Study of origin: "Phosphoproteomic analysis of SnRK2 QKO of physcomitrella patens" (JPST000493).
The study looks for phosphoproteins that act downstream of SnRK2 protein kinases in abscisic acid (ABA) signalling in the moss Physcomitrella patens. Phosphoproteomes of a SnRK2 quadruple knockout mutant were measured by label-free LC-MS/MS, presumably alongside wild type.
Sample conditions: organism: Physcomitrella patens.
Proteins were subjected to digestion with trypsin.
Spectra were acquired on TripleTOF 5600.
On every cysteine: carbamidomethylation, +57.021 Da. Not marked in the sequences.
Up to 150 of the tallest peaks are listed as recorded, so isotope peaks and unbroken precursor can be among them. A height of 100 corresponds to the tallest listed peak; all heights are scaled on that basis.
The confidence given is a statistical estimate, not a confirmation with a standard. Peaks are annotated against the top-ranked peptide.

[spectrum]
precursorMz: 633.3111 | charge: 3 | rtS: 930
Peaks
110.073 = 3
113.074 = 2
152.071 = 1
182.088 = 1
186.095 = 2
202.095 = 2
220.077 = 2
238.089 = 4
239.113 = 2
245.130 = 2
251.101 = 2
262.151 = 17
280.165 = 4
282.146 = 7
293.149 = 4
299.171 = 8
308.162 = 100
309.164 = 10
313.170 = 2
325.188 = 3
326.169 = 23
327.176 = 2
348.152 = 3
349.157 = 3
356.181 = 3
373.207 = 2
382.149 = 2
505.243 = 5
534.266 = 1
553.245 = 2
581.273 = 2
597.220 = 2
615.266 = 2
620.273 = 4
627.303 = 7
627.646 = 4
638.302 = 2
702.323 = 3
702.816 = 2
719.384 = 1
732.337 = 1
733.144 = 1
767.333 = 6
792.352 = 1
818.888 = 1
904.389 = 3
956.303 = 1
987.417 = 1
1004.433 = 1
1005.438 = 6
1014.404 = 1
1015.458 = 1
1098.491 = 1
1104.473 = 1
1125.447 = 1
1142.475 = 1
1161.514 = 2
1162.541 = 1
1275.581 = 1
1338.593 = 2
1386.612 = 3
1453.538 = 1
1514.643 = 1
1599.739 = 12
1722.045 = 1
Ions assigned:
  262.151 y2 +SR
  505.243 y5 +AGD
  620.273 y6 +D
  767.333 y7 +F
  904.389 y8 +H
  1005.438 y9 +T
  1161.514 y11 +GV
  581.273 y11^2+
  1275.581 y12 +N
  638.302 y12^2+
  702.323 y13^2+ +Q
  1599.739 y15 +PV
  299.171 b3 +QGL
  818.888 b16^2+
  987.417 y9-H2O
  1386.612 y13-NH3
  282.146 b3-NH3
  719.384 b7-H2O
  627.303 p-H2O^3+
  627.646 p-NH3^3+
  325.188 int PVQ
  110.073 immonium H
Ranked matches:
  QGLPVQNGVTHFDAGDSR [very strong, 99%]
Modified residues: none | Share of listed intensity explained: 34% | Residues whose order the peaks leave open: Q1-L3, P4-V5, G8-V9, A14-D16, S17-R18